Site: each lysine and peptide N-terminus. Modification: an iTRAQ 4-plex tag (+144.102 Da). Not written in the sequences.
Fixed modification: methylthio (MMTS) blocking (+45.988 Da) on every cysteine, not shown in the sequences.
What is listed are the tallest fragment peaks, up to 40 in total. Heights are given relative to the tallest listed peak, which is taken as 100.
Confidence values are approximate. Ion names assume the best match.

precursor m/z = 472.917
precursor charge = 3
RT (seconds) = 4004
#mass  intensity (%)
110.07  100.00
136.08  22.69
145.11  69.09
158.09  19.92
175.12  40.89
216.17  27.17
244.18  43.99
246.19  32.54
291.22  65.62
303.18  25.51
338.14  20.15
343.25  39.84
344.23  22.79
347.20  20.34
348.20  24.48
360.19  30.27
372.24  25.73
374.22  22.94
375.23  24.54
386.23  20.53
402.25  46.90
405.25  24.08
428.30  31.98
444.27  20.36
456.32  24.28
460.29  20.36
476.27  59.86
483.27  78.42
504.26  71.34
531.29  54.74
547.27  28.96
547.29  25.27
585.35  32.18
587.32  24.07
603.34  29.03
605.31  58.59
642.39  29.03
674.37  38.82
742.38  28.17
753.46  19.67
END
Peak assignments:
483.27,y4-CH4SO
244.18,b1
175.12,y1
343.25,b2
642.39,b5
547.27,y4
303.18,y2
456.32,b3
158.09,y1-NH3
Top candidate: VVLEGEVPM(ox)QR - 0.99
Formula: C58[13C]3H105N16[15N]O19S | Share of listed intensity explained: 23% | From protein: Mercuric reductase (merA, P17239) | Species: Acidithiobacillus ferrooxidans | Precursor neutral mass: 1415.729 Da | Order taken from the database: E4-G5, E6-V7, P8-M9

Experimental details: Sample from Acidithiobacillus ferrooxidans ATCC 53993. Sample conditions: strain: ATCC 53993; material: cells; itraq mix: control (114), adapted to 100 mM CdSO4 (115), 60 min shock in 75 mM CdSO4 (116). The enzyme used for digestion was trypsin. The instrument used was TripleTOF 5600.